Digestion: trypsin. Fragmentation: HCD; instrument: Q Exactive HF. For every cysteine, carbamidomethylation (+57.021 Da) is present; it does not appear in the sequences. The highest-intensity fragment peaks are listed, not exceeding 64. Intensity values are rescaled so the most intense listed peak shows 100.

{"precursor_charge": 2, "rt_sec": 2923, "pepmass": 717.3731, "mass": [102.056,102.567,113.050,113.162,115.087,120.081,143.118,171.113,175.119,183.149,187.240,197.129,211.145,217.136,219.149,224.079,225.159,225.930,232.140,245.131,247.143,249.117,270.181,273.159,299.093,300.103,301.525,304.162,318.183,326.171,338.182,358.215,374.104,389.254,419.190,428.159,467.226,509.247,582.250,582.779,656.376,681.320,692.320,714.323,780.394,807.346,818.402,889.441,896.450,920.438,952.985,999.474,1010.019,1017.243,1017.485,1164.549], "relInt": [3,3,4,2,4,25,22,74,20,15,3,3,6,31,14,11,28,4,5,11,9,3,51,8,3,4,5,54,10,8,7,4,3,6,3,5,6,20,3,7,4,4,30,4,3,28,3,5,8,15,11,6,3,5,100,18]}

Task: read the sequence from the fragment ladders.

With a charge of 2+, the precursor at m/z 717.3731 amounts to 1432.732 Da as a neutral molecule.

y series | from C-terminus | start H2O + H+ (19.018):
y1 175.119: +156.101 = R
y2 304.162: +129.043 = E
y3 419.190: +115.028 = D
y? 692.320: +273.130 = a gap (could be C(+57.02) + L/I, or S + W, in either order)
y? 807.346: +115.026 = D
y? 920.438: +113.092 = L/I
y? 1017.485: +97.047 = P
y? 1164.549: +147.064 = F
The last y ion falls 269.19 short of MH+, which corresponds to a gap (could be L/I + R, in either order)

b ladder (N-terminus first), start = proton (1.007):
b2 171.113: +170.106 = a gap (could be A + V, or G + L/I, in either order)
b3 270.181: +99.068 = V

From these steps alone: [gap 170.106]VFPLD[gap 273.130]DER. L = Leu or Ile.

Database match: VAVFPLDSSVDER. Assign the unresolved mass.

VA weighs 170.106, for the gap of 170.106.
SSV weighs 273.132, for the gap of 273.130.
Total: 1432.720 Da calculated, 1432.732 Da from the precursor.

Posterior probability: 90%
Ions assigned:
y1 175.119
y2 304.162
y3 419.190
y6 692.320
y7 807.346
y8 920.438
y9 1017.485
y9++ 509.247
y10 1164.549
y10++ 582.779
b2 171.113
b3 270.181
y9-H2O 999.474
a2 143.118
internal PL-CO 183.149
internal PL 211.145
internal VF-CO 219.149
internal VF 247.143
internal AVF 318.183
internal PLD 326.171
internal FPL 358.215
immonium E 102.056
immonium F 120.081